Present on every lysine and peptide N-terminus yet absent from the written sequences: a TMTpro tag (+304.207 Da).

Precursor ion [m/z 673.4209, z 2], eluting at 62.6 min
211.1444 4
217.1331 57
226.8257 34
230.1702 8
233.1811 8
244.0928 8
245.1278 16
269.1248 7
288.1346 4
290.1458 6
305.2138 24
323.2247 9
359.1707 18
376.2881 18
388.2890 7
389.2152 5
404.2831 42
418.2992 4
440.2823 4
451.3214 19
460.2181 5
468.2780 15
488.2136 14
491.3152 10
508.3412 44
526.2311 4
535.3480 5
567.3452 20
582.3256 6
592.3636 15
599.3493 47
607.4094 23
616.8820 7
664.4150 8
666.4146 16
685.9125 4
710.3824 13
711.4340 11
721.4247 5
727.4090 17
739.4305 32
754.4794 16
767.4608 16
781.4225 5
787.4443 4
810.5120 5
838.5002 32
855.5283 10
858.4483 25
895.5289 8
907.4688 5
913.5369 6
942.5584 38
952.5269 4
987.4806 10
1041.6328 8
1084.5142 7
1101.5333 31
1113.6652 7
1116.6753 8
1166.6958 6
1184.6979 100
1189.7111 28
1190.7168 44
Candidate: VSTFVGK
ID confidence: 0.99
Modifications: only the fixed ones
Elemental formula: C50[13C]14H106N10[15N]4O16
Theoretical neutral mass: 1344.8262 Da
Precursor error: +0.8 ppm
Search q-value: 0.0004
Protein: Single-stranded-DNA-specific exonuclease RecJ (recJ, Q6MKZ4)
Residues: 437-443
Organism: Bdellovibrio bacteriovorus
Observed mass: 1344.827 Da
Order not fixed by the main ion series: none
Fragment matches:
305.2138: intact tag
376.2881: a1
404.2831: b1
451.3214: y1
491.3152: b2
508.3412: y2
592.3636: b3
607.4094: y3
664.4150: parent-18^2
711.4340: a4
721.4247: b4-18
739.4305: b4
754.4794: y4
838.5002: b5
855.5283: y5
895.5289: b6
942.5584: y6

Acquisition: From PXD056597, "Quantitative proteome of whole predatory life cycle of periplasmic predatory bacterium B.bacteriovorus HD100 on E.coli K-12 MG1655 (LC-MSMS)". Source species: Bdellovibrio bacteriovorus HD100. Recorded for this sample: strain: HD100 and K-12 MG1655; material: cell pellet; genotype: wild type; medium: Ca/HEPES buffer. Peptides were generated by digestion with trypsin. Acquired on Orbitrap Fusion Lumos.